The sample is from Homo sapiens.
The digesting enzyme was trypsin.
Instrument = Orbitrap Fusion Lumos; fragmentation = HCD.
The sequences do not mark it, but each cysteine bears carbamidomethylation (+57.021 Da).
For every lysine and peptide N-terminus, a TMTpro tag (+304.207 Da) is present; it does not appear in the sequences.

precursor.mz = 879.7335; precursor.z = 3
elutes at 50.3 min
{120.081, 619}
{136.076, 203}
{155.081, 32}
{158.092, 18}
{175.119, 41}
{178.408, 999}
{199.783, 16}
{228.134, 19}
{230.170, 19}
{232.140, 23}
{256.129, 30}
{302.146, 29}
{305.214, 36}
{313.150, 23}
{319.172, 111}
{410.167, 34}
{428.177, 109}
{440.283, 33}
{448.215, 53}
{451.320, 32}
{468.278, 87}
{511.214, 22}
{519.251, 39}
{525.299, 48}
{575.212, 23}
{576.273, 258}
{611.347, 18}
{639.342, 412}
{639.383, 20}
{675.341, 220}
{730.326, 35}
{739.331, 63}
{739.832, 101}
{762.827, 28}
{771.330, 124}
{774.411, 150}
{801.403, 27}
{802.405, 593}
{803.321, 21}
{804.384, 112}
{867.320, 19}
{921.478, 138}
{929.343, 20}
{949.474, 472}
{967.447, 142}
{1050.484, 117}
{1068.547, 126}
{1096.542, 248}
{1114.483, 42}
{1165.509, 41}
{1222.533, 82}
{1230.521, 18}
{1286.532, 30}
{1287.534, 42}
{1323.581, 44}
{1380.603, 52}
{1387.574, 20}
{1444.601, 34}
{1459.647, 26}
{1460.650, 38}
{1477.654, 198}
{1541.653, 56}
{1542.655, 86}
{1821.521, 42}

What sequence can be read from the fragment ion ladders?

With m/z 879.7335 and charge 3+, the precursor has a neutral mass of 2636.179 Da.

With water plus a proton (19.018) as the starting point, the y ladder from the C-terminus reads:
y1 175.119: +156.101 = R
y2 232.140: +57.021 = G
y3 319.172: +87.032 = S
y4 448.215: +129.043 = E
y5 519.251: +71.036 = A
y6 576.273: +57.022 = G
y7 675.341: +99.068 = V
y8 804.384: +129.043 = E
y9 967.447: +163.063 = Y
y10 1114.483: +147.036 = M(+15.99)
y12 1286.532: +172.049 = a gap that could be D + G
y13 1387.574: +101.042 = T
y14 1444.601: +57.027 = G
y15 1541.653: +97.052 = P
Step from the final y ion to the whole peptide (MH+): 1095.53 = residues not identified by this step

b series, N-terminal end first, starting from the mass of a proton (1.007):
b1 468.278: +467.271 = Y with the terminal +304.21
b2 525.299: +57.021 = G
b3 639.342: +114.043 = N
b4 802.405: +163.063 = Y
b5 949.474: +147.069 = F
b6 1096.542: +147.068 = F

Together the steps give YGNYFFPGT{172.049}M[Oxidation]YEVGAESGR, with each open stretch written as its mass.

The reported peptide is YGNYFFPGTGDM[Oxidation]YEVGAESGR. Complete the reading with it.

The gap of 172.049 is GD, calculated 172.048.
Whole peptide: calculated 2636.181 Da, measured 2636.179.

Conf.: confident, 99%
Matched peaks:
m/z 175.119: y1
m/z 232.140: y2
m/z 319.172: y3
m/z 448.215: y4
m/z 519.251: y5
m/z 576.273: y6
m/z 675.341: y7
m/z 804.384: y8
m/z 967.447: y9
m/z 1114.483: y10
m/z 1286.532: y12
m/z 1387.574: y13
m/z 1444.601: y14
m/z 1541.653: y15
m/z 771.330: y15++
m/z 468.278: b1
m/z 525.299: b2
m/z 639.342: b3
m/z 802.405: b4
m/z 949.474: b5
m/z 1096.542: b6
m/z 158.092: y1-NH3
m/z 302.146: y3-NH3
m/z 1050.484: y10-CH4SO
m/z 1165.509: y11-CH4SO
m/z 1222.533: y12-CH4SO
m/z 1323.581: y13-CH4SO
m/z 1380.603: y14-CH4SO
m/z 1477.654: y15-CH4SO
m/z 739.331: y15-CH4SO++
m/z 440.283: a1
m/z 611.347: a3
m/z 774.411: a4
m/z 921.478: a5
m/z 1068.547: a6
m/z 155.081: int(PG)
m/z 228.134: int(VGA)
m/z 256.129: int(PGT)
m/z 313.150: int(PGTG)
m/z 428.177: int(PGTGD)
m/z 575.212: int(PGTGDM[Oxidation])
m/z 120.081: immonium F
m/z 136.076: immonium Y
m/z 305.214: intact tag
m/z 739.832: y15-CH4SO++ isotope
m/z 1287.534: y12 isotope
m/z 1542.655: y15 isotope